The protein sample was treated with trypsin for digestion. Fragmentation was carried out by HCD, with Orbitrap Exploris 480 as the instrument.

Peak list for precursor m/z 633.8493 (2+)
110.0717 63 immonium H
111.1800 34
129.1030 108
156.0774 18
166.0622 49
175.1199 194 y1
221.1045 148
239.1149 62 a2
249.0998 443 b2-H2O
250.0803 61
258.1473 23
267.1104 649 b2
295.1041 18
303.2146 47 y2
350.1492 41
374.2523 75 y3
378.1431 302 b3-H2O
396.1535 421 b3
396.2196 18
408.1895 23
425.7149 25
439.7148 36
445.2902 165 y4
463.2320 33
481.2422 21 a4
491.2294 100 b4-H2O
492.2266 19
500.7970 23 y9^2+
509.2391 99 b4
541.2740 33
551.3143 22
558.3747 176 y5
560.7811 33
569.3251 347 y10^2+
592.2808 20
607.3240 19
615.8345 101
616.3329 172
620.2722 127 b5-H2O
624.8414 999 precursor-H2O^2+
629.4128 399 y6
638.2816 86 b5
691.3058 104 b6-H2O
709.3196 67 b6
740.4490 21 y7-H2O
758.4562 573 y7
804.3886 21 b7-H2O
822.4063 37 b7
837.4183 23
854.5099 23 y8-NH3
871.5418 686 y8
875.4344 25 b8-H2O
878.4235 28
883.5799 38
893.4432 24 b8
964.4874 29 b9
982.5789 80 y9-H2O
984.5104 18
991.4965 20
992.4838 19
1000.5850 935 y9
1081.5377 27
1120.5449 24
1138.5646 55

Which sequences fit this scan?
- EHELEALAAKR (99%)

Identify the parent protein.
Endonuclease MutS2 (mutS2, A0A4P6HK61, Solidesulfovibrio carbinolicus), residues 533 to 543.

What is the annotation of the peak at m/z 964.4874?
For m/z 964.4874, the assignment is b9: the first 9 residues (EHELEALAA), charge 1+.